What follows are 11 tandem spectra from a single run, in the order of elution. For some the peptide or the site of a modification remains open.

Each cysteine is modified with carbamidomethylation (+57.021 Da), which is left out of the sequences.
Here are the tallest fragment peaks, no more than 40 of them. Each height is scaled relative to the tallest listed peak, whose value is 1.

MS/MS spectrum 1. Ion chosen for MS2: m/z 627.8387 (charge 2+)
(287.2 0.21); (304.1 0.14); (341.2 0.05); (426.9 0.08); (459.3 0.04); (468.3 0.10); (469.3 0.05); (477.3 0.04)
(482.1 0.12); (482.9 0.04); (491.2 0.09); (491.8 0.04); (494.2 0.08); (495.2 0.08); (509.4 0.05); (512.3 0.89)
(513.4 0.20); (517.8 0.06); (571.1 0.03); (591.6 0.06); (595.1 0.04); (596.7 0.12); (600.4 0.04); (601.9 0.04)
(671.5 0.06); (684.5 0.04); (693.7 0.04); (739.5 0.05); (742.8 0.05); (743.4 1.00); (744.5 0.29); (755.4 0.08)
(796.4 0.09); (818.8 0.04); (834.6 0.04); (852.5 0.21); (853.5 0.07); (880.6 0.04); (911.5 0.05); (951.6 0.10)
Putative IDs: {"FRVPAGN[Deamidated]HTVR": "99%"}
Mass error: -0.0 ppm; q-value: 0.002
Fragment matches: 512.3 (y4), 684.5 (y6), 755.4 (y7), 852.5 (y8), 426.9 (y8^2), 951.6 (y9), 304.1 (b2), 743.4 (b7), 880.6 (b8), 494.2 (y4-H2O), 287.2 (b2-NH3), 600.4 (a6), 513.4 (y4 iso1), 744.5 (b7 iso1), 853.5 (y8 iso1)

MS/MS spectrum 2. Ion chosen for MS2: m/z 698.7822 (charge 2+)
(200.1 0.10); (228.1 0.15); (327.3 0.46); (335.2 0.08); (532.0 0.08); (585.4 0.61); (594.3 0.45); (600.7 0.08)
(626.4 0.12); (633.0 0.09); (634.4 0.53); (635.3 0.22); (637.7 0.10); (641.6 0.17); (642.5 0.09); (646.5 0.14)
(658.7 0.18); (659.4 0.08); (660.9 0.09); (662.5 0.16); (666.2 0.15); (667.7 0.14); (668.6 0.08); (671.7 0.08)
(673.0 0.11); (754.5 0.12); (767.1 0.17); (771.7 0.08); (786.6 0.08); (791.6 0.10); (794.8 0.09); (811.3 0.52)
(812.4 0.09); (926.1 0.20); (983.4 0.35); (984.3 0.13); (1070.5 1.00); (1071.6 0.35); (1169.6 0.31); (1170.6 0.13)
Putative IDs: {"NLVSGDGCN[Deamidated]GSCR": "95%"}
Mass error: -0.6 ppm; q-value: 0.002
Fragment matches: 335.2 (y2), 594.3 (y5), 754.5 (y6), 811.3 (y7), 926.1 (y8), 983.4 (y9), 1070.5 (y10), 1169.6 (y11), 585.4 (y11^2), 228.1 (b2), 327.3 (b3), 633.0 (y12-H2O^2), 626.4 (b7-NH3), 200.1 (a2), 812.4 (y7 iso1), 984.3 (y9 iso1), 1071.6 (y10 iso1), 1170.6 (y11 iso1)

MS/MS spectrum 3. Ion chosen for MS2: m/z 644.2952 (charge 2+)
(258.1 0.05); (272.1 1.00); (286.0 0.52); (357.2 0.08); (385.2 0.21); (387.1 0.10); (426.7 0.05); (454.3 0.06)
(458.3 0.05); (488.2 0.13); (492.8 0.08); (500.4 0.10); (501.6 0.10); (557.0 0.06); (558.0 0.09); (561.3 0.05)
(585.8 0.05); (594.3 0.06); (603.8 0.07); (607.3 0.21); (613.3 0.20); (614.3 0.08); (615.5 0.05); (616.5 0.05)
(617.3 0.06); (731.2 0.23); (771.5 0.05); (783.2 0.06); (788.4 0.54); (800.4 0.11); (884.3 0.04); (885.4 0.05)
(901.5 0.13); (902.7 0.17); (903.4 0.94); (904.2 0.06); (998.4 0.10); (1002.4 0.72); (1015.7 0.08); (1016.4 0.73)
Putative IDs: {"N[Deamidated]GIVDGNETDPR": "95%"}
Mass error: +1.5 ppm; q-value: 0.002
Fragment matches: 272.1 (y2), 387.1 (y3), 488.2 (y4), 617.3 (y5), 731.2 (y6), 788.4 (y7), 903.4 (y8), 1002.4 (y9), 286.0 (b3), 385.2 (b4), 500.4 (b5), 800.4 (b8), 901.5 (b9), 1016.4 (b10), 885.4 (y8-H2O), 492.8 (y9-H2O^2), 783.2 (b8-NH3), 884.3 (b9-NH3), 998.4 (b10-H2O), 258.1 (a3), 357.2 (a4 or y6-H2O^2), 904.2 (y8 iso1)

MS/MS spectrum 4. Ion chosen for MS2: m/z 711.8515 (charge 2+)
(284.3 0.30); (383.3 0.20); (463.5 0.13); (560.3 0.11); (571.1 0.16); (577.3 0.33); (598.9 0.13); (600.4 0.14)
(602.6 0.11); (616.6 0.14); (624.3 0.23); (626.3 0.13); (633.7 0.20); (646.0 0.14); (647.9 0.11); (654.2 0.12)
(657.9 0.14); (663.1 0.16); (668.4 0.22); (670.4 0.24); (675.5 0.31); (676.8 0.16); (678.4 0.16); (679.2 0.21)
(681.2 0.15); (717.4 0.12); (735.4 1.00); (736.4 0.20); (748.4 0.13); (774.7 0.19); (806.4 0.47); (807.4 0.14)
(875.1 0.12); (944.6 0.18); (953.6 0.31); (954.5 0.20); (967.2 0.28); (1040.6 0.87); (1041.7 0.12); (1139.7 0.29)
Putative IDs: {"SPVVSFAGTNSNSR": "99%"}
Mass error: -1.0 ppm; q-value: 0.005
Fragment matches: 577.3 (y5), 678.4 (y6), 735.4 (y7), 806.4 (y8), 953.6 (y9), 1040.6 (y10), 1139.7 (y11), 668.4 (y13^2), 284.3 (b3), 383.3 (b4), 560.3 (y5-NH3), 717.4 (y7-H2O), 600.4 (b6-NH3), 670.4 (b7-H2O), 736.4 (y7 iso1), 807.4 (y8 iso1), 954.5 (y9 iso1), 1041.7 (y10 iso1)

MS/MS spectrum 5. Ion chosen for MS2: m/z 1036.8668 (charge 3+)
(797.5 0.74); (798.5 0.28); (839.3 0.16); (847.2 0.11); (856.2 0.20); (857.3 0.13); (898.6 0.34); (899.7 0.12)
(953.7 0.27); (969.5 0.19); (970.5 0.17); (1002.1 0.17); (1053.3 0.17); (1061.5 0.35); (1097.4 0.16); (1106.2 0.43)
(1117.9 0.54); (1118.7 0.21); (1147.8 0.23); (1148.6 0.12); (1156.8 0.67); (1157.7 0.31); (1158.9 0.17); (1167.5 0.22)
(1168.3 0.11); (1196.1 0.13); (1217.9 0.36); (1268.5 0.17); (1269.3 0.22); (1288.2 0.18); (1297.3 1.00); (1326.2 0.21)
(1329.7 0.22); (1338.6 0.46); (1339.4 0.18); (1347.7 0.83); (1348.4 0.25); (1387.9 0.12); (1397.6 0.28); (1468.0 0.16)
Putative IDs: {"SASAVTGTTVISQGHPVQTQ[Deamidated]STATPAGLAVNR": "65%", "SASAVTGTTVISQGHPVQ[Deamidated]TQSTATPAGLAVNR": "20%"}
Fragment matches (best match): 797.5 (y8), 898.6 (y9), 969.5 (y10), 953.7 (y19^2), 1117.9 (y22^2), 1167.5 (y23^2), 1217.9 (y24^2), 1347.7 (y27^2), 1106.2 (b23^2), 1156.8 (b24^2), 1269.3 (b27^2), 1468.0 (b31^2), 1147.8 (b24-H2O^2), 1196.1 (b25-H2O^2), 1061.5 (y21^2 or b22-H2O^2), 1387.9 (y28-H2O^2 or y14), 798.5 (y8 iso1), 899.7 (y9 iso1)

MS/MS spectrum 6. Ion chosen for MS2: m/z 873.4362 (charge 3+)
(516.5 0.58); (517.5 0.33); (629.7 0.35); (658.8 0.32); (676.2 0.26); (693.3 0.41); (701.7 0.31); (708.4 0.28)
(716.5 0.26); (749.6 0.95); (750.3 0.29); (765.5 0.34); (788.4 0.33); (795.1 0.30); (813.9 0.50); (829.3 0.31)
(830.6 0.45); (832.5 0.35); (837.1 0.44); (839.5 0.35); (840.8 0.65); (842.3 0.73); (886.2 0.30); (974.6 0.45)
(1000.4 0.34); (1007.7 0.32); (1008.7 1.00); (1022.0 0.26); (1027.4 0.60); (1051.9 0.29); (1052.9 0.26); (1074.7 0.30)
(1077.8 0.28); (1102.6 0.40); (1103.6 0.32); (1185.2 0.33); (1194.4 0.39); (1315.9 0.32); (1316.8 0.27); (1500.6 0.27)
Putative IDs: {"YPAAADAGATGQQ[Deamidated]LSIQGSGGLSANVGR": "40%", "YPAAADAGATGQQLSIQGSGGLSANVGR as its M+1 isotope": "25%", "YPAAADAGATGQ[Deamidated]QLSIQGSGGLSANVGR": "20%"}
Fragment matches (best match): 516.5 (y5), 716.5 (y7), 830.6 (y9), 974.6 (y11), 1102.6 (y12), 708.4 (y15^2), 837.1 (y17^2), 788.4 (b9), 1074.7 (b12), 658.8 (b14^2), 1008.7 (b22^2), 1051.9 (b23^2), 1194.4 (b26^2), 886.2 (b19-H2O^2), 1185.2 (b26-H2O^2), 1103.6 (y12 iso1)

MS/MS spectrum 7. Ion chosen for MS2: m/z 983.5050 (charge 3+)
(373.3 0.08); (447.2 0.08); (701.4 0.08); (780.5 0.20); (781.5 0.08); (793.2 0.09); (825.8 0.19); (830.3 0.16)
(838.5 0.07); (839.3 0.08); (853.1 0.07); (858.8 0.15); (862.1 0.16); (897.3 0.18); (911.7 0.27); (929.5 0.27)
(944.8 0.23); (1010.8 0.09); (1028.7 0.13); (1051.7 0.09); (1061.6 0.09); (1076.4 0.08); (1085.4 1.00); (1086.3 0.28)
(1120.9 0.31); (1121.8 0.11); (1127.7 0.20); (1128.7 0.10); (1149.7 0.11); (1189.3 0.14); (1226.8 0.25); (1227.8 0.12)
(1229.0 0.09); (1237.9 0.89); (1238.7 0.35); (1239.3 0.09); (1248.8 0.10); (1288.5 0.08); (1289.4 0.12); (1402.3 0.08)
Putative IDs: no peptide assigned

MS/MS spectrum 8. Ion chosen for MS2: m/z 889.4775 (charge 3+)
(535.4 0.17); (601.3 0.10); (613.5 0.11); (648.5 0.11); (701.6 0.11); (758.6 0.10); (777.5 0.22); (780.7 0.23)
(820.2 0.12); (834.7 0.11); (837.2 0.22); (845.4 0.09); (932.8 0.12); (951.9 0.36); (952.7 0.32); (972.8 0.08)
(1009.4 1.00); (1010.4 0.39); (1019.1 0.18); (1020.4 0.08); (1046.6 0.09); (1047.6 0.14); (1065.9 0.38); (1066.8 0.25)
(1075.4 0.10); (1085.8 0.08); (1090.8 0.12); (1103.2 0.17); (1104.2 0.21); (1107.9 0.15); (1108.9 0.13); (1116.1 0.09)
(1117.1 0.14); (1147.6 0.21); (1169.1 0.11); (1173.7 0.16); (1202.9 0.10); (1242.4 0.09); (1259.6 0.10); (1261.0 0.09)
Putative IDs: no peptide assigned

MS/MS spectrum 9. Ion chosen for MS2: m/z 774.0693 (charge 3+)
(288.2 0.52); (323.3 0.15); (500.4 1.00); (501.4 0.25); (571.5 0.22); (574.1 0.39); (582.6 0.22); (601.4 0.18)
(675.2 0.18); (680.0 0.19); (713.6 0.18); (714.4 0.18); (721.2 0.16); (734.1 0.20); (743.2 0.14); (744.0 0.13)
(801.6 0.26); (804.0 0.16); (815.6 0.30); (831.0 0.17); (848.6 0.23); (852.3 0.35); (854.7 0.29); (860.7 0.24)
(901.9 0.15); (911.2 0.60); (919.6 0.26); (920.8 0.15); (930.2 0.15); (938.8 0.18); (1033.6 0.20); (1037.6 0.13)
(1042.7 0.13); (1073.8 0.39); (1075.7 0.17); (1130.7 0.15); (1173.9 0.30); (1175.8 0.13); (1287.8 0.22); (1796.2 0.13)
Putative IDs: {"SDELGVLTFLVLNAM[Dioxidation]NAPDLR": "90%"}
Mass error: +3.5 ppm; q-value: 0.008
Fragment matches: 288.2 (y2), 500.4 (y4), 571.5 (y5), 848.6 (y7), 919.6 (y8), 1033.6 (y9), 574.1 (y10^2), 680.0 (y12^2), 804.0 (y14^2), 860.7 (y15^2), 938.8 (y17^2), 601.4 (b6), 714.4 (b7), 815.6 (b8), 1075.7 (b10), 1287.8 (b12), 911.2 (b17^2), 1073.8 (b20^2), 501.4 (y4 iso1)

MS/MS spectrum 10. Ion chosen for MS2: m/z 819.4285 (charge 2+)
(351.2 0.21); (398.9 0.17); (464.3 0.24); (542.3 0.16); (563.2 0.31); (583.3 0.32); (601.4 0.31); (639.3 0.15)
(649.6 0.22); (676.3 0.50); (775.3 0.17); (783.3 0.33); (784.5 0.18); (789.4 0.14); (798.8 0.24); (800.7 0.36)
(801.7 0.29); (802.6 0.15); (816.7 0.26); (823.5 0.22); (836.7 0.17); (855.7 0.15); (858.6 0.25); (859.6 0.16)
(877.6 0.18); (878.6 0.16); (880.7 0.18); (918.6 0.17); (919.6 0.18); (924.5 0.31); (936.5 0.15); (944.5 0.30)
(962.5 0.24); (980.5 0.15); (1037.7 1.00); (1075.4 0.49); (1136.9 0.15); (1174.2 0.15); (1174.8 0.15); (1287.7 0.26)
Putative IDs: {"SDELGVLTFLVLNAM[Oxidation]": "99%"}
Mass error: +2.6 ppm; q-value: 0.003
Fragment matches: 351.2 (y3), 464.3 (y4), 563.2 (y5), 676.3 (y6), 823.5 (y7), 924.5 (y8), 1037.7 (y9), 601.4 (b6), 962.5 (b9), 1287.7 (b12), 583.3 (b6-H2O), 944.5 (b9-H2O)

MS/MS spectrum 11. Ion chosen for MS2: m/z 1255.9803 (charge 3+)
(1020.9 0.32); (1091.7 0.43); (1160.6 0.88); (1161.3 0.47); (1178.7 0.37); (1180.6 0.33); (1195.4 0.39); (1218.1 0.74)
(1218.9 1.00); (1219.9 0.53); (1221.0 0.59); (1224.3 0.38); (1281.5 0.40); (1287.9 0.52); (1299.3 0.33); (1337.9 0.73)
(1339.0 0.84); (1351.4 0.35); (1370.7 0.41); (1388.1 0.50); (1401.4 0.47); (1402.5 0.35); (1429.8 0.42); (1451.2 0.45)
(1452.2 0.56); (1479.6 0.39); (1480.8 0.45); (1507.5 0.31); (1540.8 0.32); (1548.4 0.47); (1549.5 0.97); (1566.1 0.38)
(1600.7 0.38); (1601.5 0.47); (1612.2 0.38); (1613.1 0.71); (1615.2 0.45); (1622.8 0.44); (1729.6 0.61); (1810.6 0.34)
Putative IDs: unassigned

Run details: Cell envelopes isolated by mechanical breakage and differential centrifugation, Triton X-100 autolysis, ultracentrifugation, CsCl and sucrose gradients; nozzle-enriched fractions or SDS-PAGE bands trypsin-digested; label-free LC-MS/MS on Orbitrap Elite. Sample conditions: organism: Microcoleus autumnalis (Phormidium autumnale); material: cell envelope. Digestion enzyme: trypsin. Spectra from LTQ Orbitrap Elite, fragmentation method CID. Fragments were measured at unit resolution, so match them within 0.5 m/z.